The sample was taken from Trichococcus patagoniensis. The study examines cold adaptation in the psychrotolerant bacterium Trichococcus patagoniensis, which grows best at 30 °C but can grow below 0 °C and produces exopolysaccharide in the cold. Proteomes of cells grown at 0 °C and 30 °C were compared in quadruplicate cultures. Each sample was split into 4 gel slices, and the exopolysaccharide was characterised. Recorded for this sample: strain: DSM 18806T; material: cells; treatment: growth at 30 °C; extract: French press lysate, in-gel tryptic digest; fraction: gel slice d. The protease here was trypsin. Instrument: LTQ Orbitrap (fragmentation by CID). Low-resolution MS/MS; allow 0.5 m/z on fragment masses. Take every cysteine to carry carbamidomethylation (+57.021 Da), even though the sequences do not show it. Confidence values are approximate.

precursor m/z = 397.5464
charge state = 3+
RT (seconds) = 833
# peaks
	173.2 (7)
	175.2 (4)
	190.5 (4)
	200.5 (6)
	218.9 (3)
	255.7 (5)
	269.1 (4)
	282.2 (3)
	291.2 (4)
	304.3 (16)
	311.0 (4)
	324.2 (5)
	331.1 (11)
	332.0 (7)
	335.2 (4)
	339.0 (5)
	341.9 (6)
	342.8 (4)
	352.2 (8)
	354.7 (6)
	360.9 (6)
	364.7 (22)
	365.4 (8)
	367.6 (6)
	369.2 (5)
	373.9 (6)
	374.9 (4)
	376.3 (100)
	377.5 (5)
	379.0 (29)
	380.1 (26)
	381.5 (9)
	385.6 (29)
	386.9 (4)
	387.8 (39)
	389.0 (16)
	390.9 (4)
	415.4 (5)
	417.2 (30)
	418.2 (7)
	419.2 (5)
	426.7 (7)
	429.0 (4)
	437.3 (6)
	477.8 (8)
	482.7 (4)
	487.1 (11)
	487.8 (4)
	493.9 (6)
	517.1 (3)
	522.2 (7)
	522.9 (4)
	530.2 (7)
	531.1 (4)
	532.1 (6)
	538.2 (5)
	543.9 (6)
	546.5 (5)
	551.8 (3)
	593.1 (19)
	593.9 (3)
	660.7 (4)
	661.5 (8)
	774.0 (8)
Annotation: [(387.8, "b7²⁺"), (417.2, "y3"), (379.0, "b7-H2O²⁺ or b7-NH3²⁺"), (304.3, "y2"), (331.1, "b6²⁺"), (487.1, "y8²⁺"), (418.2, "y3 M+1")]
First choice: M(ox)ANKAELIER
Confidence: very strong, 99%
Could also be: none in contention
Calculated mass: 1189.6125 Da
Precursor mass error: +4.1 ppm
Matched intensity: 23%
Backbone bonds with an ion: 4 of 9
Protein: DNA-binding protein HU (C8U37_10774, A0A2T5ILK6)
Measured neutral mass: 1189.617 Da
Order not fixed by the main ion series: M1-A2, N3-E6, E9-R10